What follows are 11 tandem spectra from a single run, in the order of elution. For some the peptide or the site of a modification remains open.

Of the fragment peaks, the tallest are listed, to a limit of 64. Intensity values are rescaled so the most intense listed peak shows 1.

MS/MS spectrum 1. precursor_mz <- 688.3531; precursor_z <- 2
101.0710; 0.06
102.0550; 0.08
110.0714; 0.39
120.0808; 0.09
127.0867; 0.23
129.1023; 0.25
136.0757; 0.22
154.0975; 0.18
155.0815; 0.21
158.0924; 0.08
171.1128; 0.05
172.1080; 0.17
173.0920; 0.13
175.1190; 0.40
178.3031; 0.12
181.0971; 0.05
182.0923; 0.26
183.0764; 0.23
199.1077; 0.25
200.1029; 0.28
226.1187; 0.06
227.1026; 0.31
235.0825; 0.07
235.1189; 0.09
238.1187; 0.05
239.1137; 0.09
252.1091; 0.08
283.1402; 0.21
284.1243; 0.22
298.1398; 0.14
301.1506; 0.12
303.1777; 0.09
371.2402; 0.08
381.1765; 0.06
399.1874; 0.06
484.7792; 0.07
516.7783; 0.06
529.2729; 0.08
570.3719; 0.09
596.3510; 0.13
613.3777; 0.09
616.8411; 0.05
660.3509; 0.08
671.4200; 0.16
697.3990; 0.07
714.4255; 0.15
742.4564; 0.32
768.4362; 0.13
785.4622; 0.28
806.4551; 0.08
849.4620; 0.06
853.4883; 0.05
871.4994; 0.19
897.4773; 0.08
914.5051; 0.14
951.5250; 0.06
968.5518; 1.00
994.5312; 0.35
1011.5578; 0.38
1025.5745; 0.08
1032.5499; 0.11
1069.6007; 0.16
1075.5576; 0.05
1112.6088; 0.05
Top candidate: QATPEATAK[Carbamyl]LM[Oxidation]R [35%]
Fragment matches:
* 101.0710 = a1
* 102.0550 = imm(E)
* 158.0924 = y1-NH3
* 172.1080 = a2
* 175.1190 = y1
* 182.0923 = b2-H2O
* 183.0764 = b2-NH3
* 200.1029 = b2
* 283.1402 = b3-H2O
* 284.1243 = b3-NH3
* 298.1398 = int. PEA
* 301.1506 = b3
* 371.2402 = y3-CH4SO
* 381.1765 = b4-NH3
* 399.1874 = int. ATPE
* 529.2729 = y9-H2O²⁺
* 613.3777 = y5-CH4SO
* 660.3509 = y5-NH3
* 714.4255 = y6-CH4SO
* 785.4622 = y7-CH4SO
* 849.4620 = y7
* 914.5051 = y8-CH4SO
* 1011.5578 = y9-CH4SO
* 1075.5576 = y9
* 1112.6088 = y10-CH4SO

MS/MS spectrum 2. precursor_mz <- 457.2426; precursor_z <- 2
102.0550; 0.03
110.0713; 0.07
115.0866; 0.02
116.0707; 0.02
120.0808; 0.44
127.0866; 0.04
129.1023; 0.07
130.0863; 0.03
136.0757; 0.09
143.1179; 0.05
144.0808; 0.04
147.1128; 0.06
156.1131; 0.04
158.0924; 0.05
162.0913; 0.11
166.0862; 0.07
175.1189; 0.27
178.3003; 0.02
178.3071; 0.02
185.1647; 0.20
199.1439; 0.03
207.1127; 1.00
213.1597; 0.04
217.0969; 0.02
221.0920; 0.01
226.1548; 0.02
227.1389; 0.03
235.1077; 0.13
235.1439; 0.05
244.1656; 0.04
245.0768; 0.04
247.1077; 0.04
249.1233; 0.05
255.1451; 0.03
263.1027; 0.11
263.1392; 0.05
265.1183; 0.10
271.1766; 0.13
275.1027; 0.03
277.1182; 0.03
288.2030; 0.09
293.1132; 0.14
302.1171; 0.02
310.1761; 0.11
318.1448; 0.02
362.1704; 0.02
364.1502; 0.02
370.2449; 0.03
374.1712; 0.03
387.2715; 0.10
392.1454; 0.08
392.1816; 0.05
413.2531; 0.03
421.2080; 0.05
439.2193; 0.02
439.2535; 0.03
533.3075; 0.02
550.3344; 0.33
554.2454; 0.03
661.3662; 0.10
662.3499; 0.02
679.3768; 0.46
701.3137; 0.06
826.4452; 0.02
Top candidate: SFEYVIR [99%]
Protein: Calponin-homology (CH) domain-containing protein (O3P69_019218, A0AAW0SWZ8); Protein positions: 696-702; Protein's organism: Scylla paramamosain; Specificity: one end was not made by the enzyme
Fragment matches:
* 102.0550 = imm(E)
* 120.0808 = imm(F)
* 136.0757 = imm(Y)
* 158.0924 = y1-NH3
* 175.1189 = y1
* 185.1647 = int. VI-CO
* 207.1127 = a2
* 213.1597 = int. VI
* 217.0969 = b2-H2O
* 235.1077 = b2
* 235.1439 = int. YV-CO
* 249.1233 = int. FE-CO
* 263.1392 = int. YV
* 265.1183 = int. EY-CO
* 271.1766 = y2-NH3
* 275.1027 = int. EY-H2O
* 277.1182 = int. FE
* 288.2030 = y2
* 293.1132 = int. EY
* 364.1502 = b3
* 370.2449 = y3-NH3
* 374.1712 = int. EYV-H2O
* 387.2715 = y3
* 392.1816 = int. EYV
* 533.3075 = y4-NH3
* 550.3344 = y4
* 661.3662 = y5-H2O
* 662.3499 = y5-NH3
* 679.3768 = y5
* 826.4452 = y6

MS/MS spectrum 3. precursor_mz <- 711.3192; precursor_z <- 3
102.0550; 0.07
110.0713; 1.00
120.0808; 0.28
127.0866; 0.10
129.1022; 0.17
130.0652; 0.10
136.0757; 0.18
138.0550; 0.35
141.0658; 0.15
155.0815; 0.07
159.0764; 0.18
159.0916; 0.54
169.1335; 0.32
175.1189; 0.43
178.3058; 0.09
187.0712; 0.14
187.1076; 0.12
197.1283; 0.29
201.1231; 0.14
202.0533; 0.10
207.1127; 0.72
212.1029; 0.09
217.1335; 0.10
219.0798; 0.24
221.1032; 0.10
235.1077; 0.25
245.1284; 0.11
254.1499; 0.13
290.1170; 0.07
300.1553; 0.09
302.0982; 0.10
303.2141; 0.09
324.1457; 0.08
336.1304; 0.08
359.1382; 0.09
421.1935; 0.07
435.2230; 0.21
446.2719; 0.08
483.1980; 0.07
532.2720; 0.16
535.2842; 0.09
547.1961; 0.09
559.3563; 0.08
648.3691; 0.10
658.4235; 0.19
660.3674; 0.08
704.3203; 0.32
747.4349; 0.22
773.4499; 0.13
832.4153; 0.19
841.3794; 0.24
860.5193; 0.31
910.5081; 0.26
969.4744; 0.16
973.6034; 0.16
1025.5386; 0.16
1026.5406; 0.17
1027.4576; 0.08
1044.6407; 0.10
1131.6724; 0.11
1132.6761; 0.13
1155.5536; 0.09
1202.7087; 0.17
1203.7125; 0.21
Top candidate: HM[Oxidation]DFPFWWHGDEIDRK [85%]
Specificity: one end was not made by the enzyme
Fragment matches:
* 102.0550 = imm(E)
* 110.0713 = imm(H)
* 120.0808 = imm(F)
* 129.1022 = y1-H2O
* 159.0916 = imm(W)
* 221.1032 = b2-CH4SO
* 302.0982 = int. GDE
* 303.2141 = y2
* 336.1304 = b3-CH4SO
* 483.1980 = b4-CH4SO
* 547.1961 = b4
* 660.3674 = y5
* 832.4153 = y7
* 969.4744 = y8
* 1155.5536 = y9

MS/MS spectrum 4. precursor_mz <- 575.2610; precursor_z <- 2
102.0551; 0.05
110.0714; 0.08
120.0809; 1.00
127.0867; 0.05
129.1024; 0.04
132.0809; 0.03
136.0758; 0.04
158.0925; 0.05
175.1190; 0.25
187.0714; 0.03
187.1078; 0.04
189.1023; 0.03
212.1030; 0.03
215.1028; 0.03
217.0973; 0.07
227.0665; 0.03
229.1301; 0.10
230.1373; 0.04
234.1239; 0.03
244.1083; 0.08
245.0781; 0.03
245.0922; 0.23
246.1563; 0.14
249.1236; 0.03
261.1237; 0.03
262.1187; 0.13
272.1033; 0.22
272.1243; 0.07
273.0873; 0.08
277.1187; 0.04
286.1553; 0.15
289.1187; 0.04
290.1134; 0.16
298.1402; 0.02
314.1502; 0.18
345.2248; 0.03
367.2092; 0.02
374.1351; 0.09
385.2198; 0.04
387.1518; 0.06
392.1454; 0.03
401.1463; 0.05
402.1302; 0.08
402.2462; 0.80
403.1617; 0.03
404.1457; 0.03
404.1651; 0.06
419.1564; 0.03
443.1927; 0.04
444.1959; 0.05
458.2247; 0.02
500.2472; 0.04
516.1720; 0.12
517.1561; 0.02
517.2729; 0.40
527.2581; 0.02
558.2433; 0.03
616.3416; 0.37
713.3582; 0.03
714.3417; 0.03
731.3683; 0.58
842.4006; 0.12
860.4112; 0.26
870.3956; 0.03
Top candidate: [Formyl]-NFEDVDGVAR [60%]
Fragment matches:
* 102.0551 = imm(E)
* 120.0809 = imm(F)
* 158.0925 = y1-NH3
* 175.1190 = y1
* 187.1078 = int. DV-CO
* 215.1028 = int. DV
* 227.0665 = int. ED-H2O
* 229.1301 = y2-NH3
* 245.0781 = int. ED
* 246.1563 = y2
* 249.1236 = int. FE-CO
* 262.1187 = a2
* 272.1033 = b2-H2O
* 272.1243 = int. VDG
* 273.0873 = b2-NH3
* 277.1187 = int. FE
* 290.1134 = b2
* 345.2248 = y3
* 374.1351 = int. FED-H2O
* 385.2198 = y4-NH3
* 387.1518 = int. DVDG
* 392.1454 = int. FED
* 401.1463 = b3-H2O
* 402.1302 = b3-NH3
* 402.2462 = y4
* 419.1564 = b3
* 500.2472 = y5-NH3
* 516.1720 = b4-H2O
* 517.1561 = b4-NH3
* 517.2729 = y5
* 616.3416 = y6
* 713.3582 = y7-H2O
* 714.3417 = y7-NH3
* 731.3683 = y7
* 842.4006 = y8-H2O
* 860.4112 = y8

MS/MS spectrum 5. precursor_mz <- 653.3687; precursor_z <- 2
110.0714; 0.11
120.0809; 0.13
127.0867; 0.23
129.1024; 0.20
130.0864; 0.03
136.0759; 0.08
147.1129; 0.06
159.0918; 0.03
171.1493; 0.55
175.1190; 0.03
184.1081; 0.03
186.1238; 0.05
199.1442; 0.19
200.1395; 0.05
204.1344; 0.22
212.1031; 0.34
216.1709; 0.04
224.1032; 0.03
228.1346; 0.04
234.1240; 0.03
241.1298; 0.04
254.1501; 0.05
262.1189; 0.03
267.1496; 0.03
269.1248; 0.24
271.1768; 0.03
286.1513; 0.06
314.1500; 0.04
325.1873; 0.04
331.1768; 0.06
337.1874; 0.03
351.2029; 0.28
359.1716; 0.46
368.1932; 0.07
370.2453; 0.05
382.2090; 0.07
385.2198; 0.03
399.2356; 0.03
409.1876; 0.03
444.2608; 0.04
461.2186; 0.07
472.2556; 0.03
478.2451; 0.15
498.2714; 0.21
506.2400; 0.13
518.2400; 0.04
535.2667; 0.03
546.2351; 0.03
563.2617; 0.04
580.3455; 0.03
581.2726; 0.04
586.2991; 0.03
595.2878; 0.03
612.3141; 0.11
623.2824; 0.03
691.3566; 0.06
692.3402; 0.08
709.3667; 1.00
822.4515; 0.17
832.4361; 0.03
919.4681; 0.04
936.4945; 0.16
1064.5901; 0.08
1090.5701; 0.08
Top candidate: VVK[Carbamyl]NLPNFFGK [90%]
Fragment matches:
* 120.0809 = imm(F)
* 129.1024 = y1-H2O
* 130.0864 = y1-NH3
* 147.1129 = y1
* 171.1493 = a2
* 184.1081 = int. PN-CO
* 186.1238 = y2-H2O
* 199.1442 = b2
* 200.1395 = int. NL-CO
* 204.1344 = y2
* 212.1031 = int. PN
* 228.1346 = int. NL
* 234.1240 = int. NF-CO
* 262.1189 = int. NF
* 271.1768 = int. VK[Carbamyl]
* 286.1513 = int. K[Carbamyl]N
* 325.1873 = int. NLP
* 351.2029 = y3
* 359.1716 = int. PNF
* 370.2453 = b3
* 385.2198 = int. VK[Carbamyl]N
* 399.2356 = int. K[Carbamyl]NL
* 409.1876 = int. NFF
* 472.2556 = int. LPNF
* 498.2714 = y4
* 506.2400 = int. PNFF
* 563.2617 = int. PNFFG
* 580.3455 = b5-NH3
* 595.2878 = y5-NH3
* 612.3141 = y5
* 692.3402 = y6-NH3
* 709.3667 = y6
* 822.4515 = y7
* 919.4681 = y8-NH3
* 936.4945 = y8
* 1090.5701 = y9-NH3

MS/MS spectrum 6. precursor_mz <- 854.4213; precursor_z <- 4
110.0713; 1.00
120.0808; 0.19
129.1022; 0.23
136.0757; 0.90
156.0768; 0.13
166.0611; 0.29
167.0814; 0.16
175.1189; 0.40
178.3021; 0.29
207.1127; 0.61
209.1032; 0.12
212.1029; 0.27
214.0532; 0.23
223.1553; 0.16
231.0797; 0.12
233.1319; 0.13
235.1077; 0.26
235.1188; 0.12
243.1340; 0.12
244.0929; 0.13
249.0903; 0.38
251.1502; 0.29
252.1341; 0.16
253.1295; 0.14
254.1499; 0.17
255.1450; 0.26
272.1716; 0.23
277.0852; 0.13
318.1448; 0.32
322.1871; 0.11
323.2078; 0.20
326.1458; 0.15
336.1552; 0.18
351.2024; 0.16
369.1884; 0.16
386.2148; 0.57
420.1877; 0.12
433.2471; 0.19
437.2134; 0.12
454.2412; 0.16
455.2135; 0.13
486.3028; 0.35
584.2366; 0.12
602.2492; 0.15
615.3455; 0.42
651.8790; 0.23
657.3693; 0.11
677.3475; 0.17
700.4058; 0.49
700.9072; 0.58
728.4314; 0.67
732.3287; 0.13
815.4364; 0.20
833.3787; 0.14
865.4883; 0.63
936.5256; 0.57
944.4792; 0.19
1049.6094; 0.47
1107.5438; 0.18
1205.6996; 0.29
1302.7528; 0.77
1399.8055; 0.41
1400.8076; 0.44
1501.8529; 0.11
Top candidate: AYTM[Oxidation]LDQQTDPNNKYDTPPGVLAHLETLPR [80%] or AYTMLDQQTDP[Oxidation]NNKYDTPPGVLAHLETLPR [10%]
These differ only in where the modification sits.
Protein: Cryptocyanin (O3P69_003807, A0AAW0UDJ7); Protein positions: 371-400; Protein's organism: Scylla paramamosain
Fragment matches, taking the likeliest candidate:
* 110.0713 = imm(H)
* 136.0757 = imm(Y)
* 175.1189 = y1
* 207.1127 = a2
* 209.1032 = int. AH
* 212.1029 = int. PN
* 223.1553 = int. HL-CO
* 231.0797 = int. TM[Oxidation]-H2O
* 235.1077 = b2
* 243.1340 = int. LE
* 244.0929 = int. DQ
* 249.0903 = int. TM[Oxidation]
* 251.1502 = int. HL
* 252.1341 = int. PPG
* 254.1499 = int. PGV
* 255.1450 = y2-NH3
* 272.1716 = y2
* 318.1448 = b3-H2O
* 322.1871 = int. LAH
* 326.1458 = int. PNN
* 336.1552 = b3
* 351.2024 = int. PPGV
* 433.2471 = y7²⁺
* 454.2412 = int. PNNK
* 486.3028 = y4
* 615.3455 = y5
* 651.8790 = y12²⁺
* 700.4058 = y13²⁺
* 700.9072 = y13²⁺ isotope
* 728.4314 = y6
* 732.3287 = int. PNNKYD
* 865.4883 = y7
* 936.5256 = y8
* 1049.6094 = y9
* 1205.6996 = y11
* 1302.7528 = y12
* 1399.8055 = y13
* 1400.8076 = y13 isotope

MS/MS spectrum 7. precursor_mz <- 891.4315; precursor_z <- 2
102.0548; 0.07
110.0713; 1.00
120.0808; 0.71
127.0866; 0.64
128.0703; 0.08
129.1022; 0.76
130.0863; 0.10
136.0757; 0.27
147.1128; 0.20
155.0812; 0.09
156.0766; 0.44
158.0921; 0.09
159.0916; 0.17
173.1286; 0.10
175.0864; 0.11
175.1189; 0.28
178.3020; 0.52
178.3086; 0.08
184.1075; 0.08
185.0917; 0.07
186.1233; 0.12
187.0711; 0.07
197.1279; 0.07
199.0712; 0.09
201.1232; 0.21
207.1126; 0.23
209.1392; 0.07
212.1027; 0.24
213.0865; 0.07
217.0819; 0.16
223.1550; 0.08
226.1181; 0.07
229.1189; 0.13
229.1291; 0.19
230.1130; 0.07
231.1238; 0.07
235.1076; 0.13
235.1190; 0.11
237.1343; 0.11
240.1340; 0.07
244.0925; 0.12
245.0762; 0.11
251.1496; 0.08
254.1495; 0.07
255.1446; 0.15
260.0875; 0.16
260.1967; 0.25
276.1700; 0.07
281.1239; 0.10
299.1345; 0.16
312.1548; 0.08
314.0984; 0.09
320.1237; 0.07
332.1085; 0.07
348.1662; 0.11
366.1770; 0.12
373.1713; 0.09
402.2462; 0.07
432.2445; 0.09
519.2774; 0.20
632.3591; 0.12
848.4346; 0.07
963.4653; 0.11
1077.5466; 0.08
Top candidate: GK[Carbamyl]SFGDALDSELSGDLK [70%] or [Carbamyl]-GKSFGDALDSELSGDLK [15%]
These differ only in where the modification sits.
Protein: Annexin (O3P69_015822, A0AAW0T7Q6); Protein positions: 458-474; Protein's organism: Scylla paramamosain
Fragment matches, taking the likeliest candidate:
* 102.0548 = imm(E)
* 120.0808 = imm(F)
* 129.1022 = y1-H2O
* 130.0863 = y1-NH3
* 147.1128 = y1
* 212.1027 = b2-NH3
* 229.1291 = b2
* 244.0925 = int. GDA
* 260.0875 = int. SGD
* 260.1967 = y2
* 299.1345 = b3-NH3
* 314.0984 = int. DSE-H2O
* 320.1237 = int. FGD
* 332.1085 = int. DSE
* 373.1713 = int. LSGD
* 432.2445 = y4
* 519.2774 = y5
* 632.3591 = y6
* 848.4346 = y8
* 963.4653 = y9

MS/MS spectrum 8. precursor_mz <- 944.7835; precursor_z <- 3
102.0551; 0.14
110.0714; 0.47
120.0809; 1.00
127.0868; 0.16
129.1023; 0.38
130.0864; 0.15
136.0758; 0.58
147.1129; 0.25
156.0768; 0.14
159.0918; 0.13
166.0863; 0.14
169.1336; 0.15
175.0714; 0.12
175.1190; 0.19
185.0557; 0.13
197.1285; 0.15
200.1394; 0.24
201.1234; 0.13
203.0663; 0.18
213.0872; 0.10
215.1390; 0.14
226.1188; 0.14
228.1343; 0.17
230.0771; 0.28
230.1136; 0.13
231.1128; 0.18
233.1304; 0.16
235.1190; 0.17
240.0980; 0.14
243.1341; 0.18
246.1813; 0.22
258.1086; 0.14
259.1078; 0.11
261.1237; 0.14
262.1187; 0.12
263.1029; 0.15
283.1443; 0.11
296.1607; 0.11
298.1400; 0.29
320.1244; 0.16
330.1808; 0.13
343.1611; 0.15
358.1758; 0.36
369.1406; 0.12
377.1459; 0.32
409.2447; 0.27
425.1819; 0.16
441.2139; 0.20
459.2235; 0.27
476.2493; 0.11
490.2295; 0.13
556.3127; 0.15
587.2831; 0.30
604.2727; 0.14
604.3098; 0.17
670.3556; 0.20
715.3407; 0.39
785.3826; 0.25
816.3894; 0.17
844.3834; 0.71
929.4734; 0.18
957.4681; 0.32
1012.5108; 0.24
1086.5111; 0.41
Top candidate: DSLPPYTQQELEFDGVNIDNFYVK as its M+1 isotope [85%]
Protein: Tyrosinase copper-binding domain-containing protein (O3P69_015327, A0AAW0T6A2); Protein positions: 419-442; Protein's organism: Scylla paramamosain
Fragment matches:
* 102.0551 = imm(E)
* 120.0809 = imm(F)
* 129.1023 = y1-H2O
* 130.0864 = y1-NH3
* 136.0758 = imm(Y)
* 147.1129 = y1
* 175.0714 = a2
* 185.0557 = b2-H2O
* 203.0663 = b2
* 246.1813 = y2
* 298.1400 = b3-H2O
* 320.1244 = int. FDG
* 343.1611 = int. NID
* 358.1758 = int. PPY
* 377.1459 = int. DNF
* 409.2447 = y3
* 425.1819 = int. NFY
* 459.2235 = int. PPYT
* 490.2295 = int. PYTQ
* 556.3127 = y4
* 587.2831 = int. PPYTQ
* 670.3556 = y5
* 715.3407 = int. PPYTQQ
* 785.3826 = y6
* 1012.5108 = y8

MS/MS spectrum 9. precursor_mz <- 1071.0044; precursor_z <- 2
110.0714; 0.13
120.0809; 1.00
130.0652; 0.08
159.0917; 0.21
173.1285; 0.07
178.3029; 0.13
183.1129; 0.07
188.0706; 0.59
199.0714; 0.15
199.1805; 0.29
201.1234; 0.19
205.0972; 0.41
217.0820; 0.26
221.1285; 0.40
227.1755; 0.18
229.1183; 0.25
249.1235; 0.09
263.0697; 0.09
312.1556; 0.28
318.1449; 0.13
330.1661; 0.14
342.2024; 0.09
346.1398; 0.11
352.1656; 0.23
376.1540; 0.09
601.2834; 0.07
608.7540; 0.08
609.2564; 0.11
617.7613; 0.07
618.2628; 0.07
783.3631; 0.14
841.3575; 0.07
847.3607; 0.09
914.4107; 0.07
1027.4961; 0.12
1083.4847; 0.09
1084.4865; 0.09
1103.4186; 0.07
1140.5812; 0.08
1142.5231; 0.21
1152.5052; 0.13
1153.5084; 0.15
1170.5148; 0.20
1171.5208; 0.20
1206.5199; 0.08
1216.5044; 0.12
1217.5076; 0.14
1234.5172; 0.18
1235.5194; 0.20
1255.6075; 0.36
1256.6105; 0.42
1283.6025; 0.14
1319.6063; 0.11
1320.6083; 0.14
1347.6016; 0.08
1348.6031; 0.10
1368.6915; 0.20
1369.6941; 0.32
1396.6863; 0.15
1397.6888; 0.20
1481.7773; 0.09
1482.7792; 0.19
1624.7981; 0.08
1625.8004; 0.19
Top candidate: LDM[Oxidation]EEGRWNSILLDTFW [90%]
Specificity: one end was not made by the enzyme
Fragment matches:
* 120.0809 = imm(F)
* 159.0917 = imm(W)
* 201.1234 = a2
* 205.0972 = y1
* 229.1183 = b2
* 312.1556 = b3-CH4SO
* 330.1661 = int. LDT
* 342.2024 = int. LLD
* 352.1656 = y2
* 376.1540 = b3
* 608.7540 = b10-H2O²⁺
* 609.2564 = b10-H2O²⁺ isotope
* 617.7613 = b10²⁺
* 618.2628 = b10²⁺ isotope
* 783.3631 = b7-CH4SO
* 847.3607 = b7
* 1083.4847 = b9-CH4SO
* 1084.4865 = b9-CH4SO isotope
* 1170.5148 = b10-CH4SO
* 1171.5208 = b10-CH4SO isotope
* 1206.5199 = a10
* 1216.5044 = b10-H2O
* 1217.5076 = b10-H2O isotope
* 1234.5172 = b10
* 1235.5194 = b10 isotope
* 1283.6025 = b11-CH4SO
* 1319.6063 = a11
* 1320.6083 = a11 isotope
* 1347.6016 = b11
* 1348.6031 = b11 isotope
* 1396.6863 = b12-CH4SO
* 1397.6888 = b12-CH4SO isotope
* 1624.7981 = b14-CH4SO

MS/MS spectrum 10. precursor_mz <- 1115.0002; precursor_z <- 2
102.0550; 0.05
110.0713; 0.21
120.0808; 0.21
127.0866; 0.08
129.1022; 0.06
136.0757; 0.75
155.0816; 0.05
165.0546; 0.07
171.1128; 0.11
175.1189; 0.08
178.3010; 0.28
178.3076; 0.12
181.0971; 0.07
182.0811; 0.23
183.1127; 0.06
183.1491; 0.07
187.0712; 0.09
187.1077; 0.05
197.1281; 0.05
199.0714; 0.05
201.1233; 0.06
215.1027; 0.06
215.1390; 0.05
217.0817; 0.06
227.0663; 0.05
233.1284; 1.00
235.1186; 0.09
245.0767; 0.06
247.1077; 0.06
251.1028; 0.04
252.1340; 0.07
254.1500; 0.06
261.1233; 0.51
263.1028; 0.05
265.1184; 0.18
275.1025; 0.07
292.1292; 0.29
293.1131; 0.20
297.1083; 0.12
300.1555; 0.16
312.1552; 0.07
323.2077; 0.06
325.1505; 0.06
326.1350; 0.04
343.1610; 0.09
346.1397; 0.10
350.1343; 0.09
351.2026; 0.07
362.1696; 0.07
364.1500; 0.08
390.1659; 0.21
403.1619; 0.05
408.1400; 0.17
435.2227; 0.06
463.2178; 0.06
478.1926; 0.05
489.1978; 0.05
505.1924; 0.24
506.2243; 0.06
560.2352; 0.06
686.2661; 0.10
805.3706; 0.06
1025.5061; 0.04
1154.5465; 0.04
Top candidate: LGEYQVDVFDTLYPYEDY [85%]
Protein: Peptidase S1 domain-containing protein (O3P69_016457, A0AAW0TGC7); Protein positions: 559-576; Protein's organism: Scylla paramamosain; Specificity: one end was not made by the enzyme
Fragment matches:
* 102.0550 = imm(E)
* 120.0808 = imm(F)
* 136.0757 = imm(Y)
* 171.1128 = b2
* 182.0811 = y1
* 297.1083 = y2
* 300.1555 = b3
* 343.1610 = int. QVD
* 346.1397 = int. FDT-H2O
* 350.1343 = int. GEY
* 362.1696 = int. DVF
* 364.1500 = int. FDT
* 390.1659 = int. PYE
* 408.1400 = y3-H2O
* 435.2227 = a4
* 463.2178 = b4
* 478.1926 = int. GEYQ
* 505.1924 = int. PYED
* 506.2243 = int. YQVD
* 686.2661 = y5
* 805.3706 = b7

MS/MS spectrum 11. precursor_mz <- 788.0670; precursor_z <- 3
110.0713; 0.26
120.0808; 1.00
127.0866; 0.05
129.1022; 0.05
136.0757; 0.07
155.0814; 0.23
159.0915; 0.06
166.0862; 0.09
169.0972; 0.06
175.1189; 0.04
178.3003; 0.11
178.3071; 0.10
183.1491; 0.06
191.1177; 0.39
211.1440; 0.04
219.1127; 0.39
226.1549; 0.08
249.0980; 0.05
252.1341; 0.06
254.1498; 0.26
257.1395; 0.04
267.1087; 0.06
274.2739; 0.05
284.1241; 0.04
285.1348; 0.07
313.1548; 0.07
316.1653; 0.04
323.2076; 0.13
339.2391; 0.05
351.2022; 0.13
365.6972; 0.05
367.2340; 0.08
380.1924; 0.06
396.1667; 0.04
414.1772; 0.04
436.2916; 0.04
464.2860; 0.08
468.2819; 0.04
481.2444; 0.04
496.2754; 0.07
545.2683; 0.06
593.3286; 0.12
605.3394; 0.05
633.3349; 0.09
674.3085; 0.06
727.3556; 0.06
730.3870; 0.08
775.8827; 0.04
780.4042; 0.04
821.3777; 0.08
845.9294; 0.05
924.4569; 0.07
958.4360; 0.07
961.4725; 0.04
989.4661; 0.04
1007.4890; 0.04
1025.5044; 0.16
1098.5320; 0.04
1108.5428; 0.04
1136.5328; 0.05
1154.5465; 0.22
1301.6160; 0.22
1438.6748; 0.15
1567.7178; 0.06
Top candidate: FALPPGVLEHFETATRDPAFF [99%]
Specificity: one end was not made by the enzyme
Fragment matches:
* 110.0713 = imm(H)
* 120.0808 = imm(F)
* 127.0866 = int. PG-CO
* 155.0814 = int. PG
* 166.0862 = y1
* 169.0972 = int. PA
* 183.1491 = int. LP-CO
* 191.1177 = a2
* 211.1440 = int. LP
* 219.1127 = b2
* 249.0980 = int. EH-H2O
* 252.1341 = int. PPG
* 254.1498 = int. PGV
* 257.1395 = int. HF-CO
* 267.1087 = int. EH
* 284.1241 = int. DPA
* 285.1348 = int. HF
* 313.1548 = y2
* 316.1653 = int. PAF
* 351.2022 = int. PPGV
* 367.2340 = int. PGVL
* 380.1924 = int. LEH
* 396.1667 = int. EHF-H2O
* 414.1772 = int. EHF
* 464.2860 = int. PPGVL
* 481.2444 = y4
* 496.2754 = int. PGVLE
* 593.3286 = int. PPGVLE
* 633.3349 = int. PGVLEH
* 924.4569 = y8
* 1007.4890 = y9-H2O
* 1025.5044 = y9
* 1136.5328 = y10-H2O
* 1154.5465 = y10
* 1301.6160 = y11
* 1438.6748 = y12
* 1567.7178 = y13

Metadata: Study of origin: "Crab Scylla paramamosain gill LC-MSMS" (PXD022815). Species sampled: Scylla paramamosain. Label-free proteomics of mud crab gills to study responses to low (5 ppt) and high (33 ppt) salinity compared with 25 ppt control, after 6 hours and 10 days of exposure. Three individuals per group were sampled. Enzyme used for proteolysis: trypsin. How were the spectra acquired? On Orbitrap Fusion Lumos, using HCD.